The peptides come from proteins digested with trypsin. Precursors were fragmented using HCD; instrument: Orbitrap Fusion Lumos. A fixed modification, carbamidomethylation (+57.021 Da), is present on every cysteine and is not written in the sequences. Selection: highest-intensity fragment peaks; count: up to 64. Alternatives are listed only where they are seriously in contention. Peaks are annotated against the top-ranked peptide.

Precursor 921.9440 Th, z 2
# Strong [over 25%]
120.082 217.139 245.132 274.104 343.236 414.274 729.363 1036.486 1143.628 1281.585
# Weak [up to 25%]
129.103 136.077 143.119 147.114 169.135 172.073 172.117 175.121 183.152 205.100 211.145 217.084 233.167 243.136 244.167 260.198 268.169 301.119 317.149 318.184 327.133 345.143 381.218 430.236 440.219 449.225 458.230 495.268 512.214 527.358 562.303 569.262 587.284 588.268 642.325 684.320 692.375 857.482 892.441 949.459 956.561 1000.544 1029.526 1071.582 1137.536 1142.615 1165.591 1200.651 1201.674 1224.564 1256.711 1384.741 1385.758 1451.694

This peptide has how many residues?
17 residues long.

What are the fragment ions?
120.082 immonium F, 129.103 y1-H2O, 136.077 immonium Y, 147.114 y1, 217.139 a2, 245.132 b2, 318.184 int(LFG), 381.218 y3, 449.225 b4, 495.268 y4, 562.303 b5, 569.262 y10++, 642.325 y5, 729.363 y6, 892.441 y7, 949.459 y8, 1036.486 y9, 1137.536 y10, 1224.564 y11, 1281.585 y12, 1451.694 y14

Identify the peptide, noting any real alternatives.
MLFGLGSTSGYSFNYAK (almost certain)
Apparently also in the isolation window: SEGALELADVSNELPGLK (2+, m/z 921.48): 217.084 b2, 260.198 y2, 274.104 b3, 345.143 b4, 414.274 y4, 458.230 b5, 527.358 y5, 857.482 y8, 1071.582 y10, 1142.615 y11, 1384.741 y13